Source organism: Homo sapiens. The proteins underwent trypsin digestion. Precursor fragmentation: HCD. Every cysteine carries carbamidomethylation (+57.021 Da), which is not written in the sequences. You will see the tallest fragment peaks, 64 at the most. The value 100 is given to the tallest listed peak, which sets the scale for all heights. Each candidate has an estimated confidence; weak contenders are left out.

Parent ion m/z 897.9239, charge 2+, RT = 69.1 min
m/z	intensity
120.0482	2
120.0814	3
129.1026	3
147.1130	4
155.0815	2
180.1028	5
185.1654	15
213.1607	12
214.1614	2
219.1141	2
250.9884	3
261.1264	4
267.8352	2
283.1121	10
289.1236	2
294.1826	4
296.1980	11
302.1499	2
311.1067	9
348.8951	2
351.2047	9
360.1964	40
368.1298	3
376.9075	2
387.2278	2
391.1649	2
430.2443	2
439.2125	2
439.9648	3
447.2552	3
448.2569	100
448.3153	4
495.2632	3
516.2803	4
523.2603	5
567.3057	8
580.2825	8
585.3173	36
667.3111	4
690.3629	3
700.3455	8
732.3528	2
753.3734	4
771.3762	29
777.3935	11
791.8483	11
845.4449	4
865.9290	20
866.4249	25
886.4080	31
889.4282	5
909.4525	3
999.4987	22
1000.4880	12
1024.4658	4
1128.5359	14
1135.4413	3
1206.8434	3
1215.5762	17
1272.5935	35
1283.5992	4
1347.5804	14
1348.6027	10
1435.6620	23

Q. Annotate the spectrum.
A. 147.1130 [y1] | 294.1826 [y2] | 351.2047 [y3] | 448.2569 [y4] | 585.3173 [y5] | 700.3455 [y6] | 771.3762 [y7] | 886.4080 [y8] | 999.4987 [y9] | 1128.5359 [y10] | 1215.5762 [y11] | 1272.5935 [y12] | 1435.6620 [y13] | 791.8483 [y14(2+)] | 213.1607 [b2] | 360.1964 [b3] | 523.2603 [b4] | 580.2825 [b5] | 667.3111 [b6] | 909.4525 [b8] | 1024.4658 [b9] | 1347.5804 [b12] | 129.1026 [y1-18] | 430.2443 [y4-18] | 753.3734 [y7-18] | 296.1980 [b3-64] | 516.2803 [b5-64] | 845.4449 [b8-64] | 1283.5992 [b12-64] | 185.1654 [a2] | 495.2632 [a4] | 865.9290 [precursor-64(2+)] | 155.0815 [int PG] | 261.1264 [int LM(ox)] | 283.1121 [int M(ox)Y-28] | 302.1499 [int PGF] | 311.1067 [int M(ox)Y] | 368.1298 [int M(ox)YG] | 439.2125 [int HPGF] | 120.0814 [imm(F)] | 214.1614 [b2 isotope] | 866.4249 [precursor-64(2+) isotope]

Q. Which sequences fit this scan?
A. VLM(ox)YGSELDADHPGFK
Estimated probability: 99%